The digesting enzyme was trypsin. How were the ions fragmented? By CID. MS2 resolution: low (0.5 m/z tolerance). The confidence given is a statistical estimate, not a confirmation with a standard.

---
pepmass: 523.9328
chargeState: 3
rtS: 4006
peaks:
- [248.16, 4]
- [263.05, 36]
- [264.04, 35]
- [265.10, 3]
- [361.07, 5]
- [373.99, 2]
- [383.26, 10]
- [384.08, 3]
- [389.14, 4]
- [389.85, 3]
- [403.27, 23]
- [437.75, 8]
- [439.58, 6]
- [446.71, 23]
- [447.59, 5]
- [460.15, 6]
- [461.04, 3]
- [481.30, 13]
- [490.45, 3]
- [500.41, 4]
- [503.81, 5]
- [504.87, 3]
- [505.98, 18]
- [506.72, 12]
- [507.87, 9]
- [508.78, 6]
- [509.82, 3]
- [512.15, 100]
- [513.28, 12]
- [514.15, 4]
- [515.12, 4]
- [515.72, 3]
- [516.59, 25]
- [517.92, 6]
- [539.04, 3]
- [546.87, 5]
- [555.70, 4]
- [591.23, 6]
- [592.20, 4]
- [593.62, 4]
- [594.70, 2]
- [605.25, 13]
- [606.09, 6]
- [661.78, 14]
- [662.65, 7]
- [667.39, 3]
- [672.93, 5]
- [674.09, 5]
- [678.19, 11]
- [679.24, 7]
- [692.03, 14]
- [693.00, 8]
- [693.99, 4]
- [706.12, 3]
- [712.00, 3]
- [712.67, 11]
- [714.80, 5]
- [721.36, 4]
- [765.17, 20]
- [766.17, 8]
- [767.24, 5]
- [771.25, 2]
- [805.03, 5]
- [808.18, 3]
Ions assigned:
mz,ion
361.07,y3+ +LTK
460.15,y4+ +V
591.23,y5+ +M
678.19,y6+ +S
765.17,y7+ +S
383.26,y7++
692.03,b6+
403.27,b7++ +I
446.71,b8++ +S
605.25,b11++ +SMV
661.78,b12++ +L
437.75,b8-H2O++
481.30,b9-H2O++
693.00,b6+ isotope
766.17,y7+ isotope
Top hit: QFSAEEISSMVLTK
Conf.: 0.99
Modifications: none; Monoisotopic mass: 1568.7756 Da; Precursor mass error: +0.6 ppm; Bond coverage: 7 of 13; Neutral mass: 1568.777 Da